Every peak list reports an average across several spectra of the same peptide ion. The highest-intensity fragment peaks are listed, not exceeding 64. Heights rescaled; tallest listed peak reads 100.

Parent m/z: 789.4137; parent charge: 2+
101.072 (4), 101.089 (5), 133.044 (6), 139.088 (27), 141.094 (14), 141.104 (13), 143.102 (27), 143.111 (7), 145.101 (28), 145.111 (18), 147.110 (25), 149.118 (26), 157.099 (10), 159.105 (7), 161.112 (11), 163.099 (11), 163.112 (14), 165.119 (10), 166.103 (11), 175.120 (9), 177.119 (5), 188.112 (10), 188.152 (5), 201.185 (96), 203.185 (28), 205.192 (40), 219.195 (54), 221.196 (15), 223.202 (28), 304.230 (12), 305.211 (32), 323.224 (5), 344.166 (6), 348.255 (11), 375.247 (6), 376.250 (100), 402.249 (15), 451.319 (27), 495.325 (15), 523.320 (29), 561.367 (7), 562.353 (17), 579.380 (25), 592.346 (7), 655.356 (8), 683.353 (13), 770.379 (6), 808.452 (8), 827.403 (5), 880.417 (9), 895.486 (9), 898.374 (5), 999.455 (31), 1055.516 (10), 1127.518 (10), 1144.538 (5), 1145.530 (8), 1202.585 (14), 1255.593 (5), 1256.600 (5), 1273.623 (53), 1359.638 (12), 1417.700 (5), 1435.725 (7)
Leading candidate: [iTRAQ8plex]-AFC[Carbamidomethyl]SGGDQK[iTRAQ8plex] (0.99)
Modifications: an iTRAQ 8-plex tag on the N-terminus, carbamidomethylation on C3 and an iTRAQ 8-plex tag on K9
Elemental formula: C53[13C]14H108N18[15N]2O21S
Monoisotopic mass: 1576.8129 Da
Backbone bonds with an ion: 7 of 8
Organism: Escherichia coli
Order not fixed by the main ion series: G6-D7
Assigned peaks: 451.319 [y1], 579.380 [y2], 808.452 [y5], 895.486 [y6], 1055.516 [y7], 1202.585 [y8], 376.250 [b1], 523.320 [b2], 683.353 [b3], 770.379 [b4], 827.403 [b5], 999.455 [b7], 1127.518 [b8], 561.367 [y2-H2O], 562.353 [y2-NH3], 348.255 [a1], 495.325 [a2], 655.356 [a3], 101.072 [Imm-Q], 133.044 [Imm-C(cam)], 305.211 [cleaved tag]

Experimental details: In terms of species, the sample is from Escherichia coli. Peptides were fragmented with HCD.